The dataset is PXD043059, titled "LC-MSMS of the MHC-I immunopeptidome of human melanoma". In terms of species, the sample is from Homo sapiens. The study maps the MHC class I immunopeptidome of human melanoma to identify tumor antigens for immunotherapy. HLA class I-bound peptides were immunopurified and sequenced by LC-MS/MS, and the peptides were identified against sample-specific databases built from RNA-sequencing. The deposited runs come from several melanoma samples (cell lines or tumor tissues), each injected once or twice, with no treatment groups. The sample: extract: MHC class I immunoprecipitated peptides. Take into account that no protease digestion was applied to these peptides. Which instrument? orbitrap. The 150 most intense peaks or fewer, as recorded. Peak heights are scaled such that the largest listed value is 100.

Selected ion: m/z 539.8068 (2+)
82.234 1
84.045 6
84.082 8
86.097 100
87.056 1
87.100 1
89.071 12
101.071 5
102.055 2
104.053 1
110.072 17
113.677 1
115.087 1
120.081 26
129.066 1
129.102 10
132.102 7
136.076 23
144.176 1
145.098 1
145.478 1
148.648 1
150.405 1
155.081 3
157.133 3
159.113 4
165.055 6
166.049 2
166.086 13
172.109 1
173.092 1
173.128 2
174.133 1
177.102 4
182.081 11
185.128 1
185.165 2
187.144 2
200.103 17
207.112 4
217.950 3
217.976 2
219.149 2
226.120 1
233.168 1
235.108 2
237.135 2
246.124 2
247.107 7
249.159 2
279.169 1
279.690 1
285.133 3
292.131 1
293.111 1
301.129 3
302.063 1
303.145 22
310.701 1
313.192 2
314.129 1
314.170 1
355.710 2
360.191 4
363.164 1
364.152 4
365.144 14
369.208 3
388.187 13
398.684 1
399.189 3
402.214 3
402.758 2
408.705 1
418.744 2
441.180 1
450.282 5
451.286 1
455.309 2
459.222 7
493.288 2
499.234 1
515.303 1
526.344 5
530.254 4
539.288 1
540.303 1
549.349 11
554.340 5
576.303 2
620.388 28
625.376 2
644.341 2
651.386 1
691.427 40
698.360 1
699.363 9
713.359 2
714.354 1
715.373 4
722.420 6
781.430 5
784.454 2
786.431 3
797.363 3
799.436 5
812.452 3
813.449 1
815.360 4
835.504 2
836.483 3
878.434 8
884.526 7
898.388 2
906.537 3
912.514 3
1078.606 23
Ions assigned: 166.086 y1 +F; 450.282 y3 +RK; 549.349 y4 +V; 620.388 y5 +A; 310.701 y5 2+; 691.427 y6 +A; 402.758 y7 2+ +L; 388.187 b3 +[Gln->pyro-Glu]-QYL; 459.222 b4 +A; 84.045 a1; 247.107 a2; 360.191 a3; 1078.606 p; 157.133 internal-LA-CO; 185.128 internal-LA; 455.309 internal-AVRK; 84.082 immonium K-NH3; 86.097 immonium L/I; 101.071 immonium Q; 120.081 immonium F; 136.076 immonium Y; 87.100 immonium L/I isotope; 451.286 y3 isotope
Top candidate: [Gln->pyro-Glu]-QYLAAVRKF (99%)
Theoretical neutral mass: 1077.5971 Da
Mass error: +1.8 ppm
Share of listed intensity explained: 52%
Backbone bonds with an ion: 6 of 8
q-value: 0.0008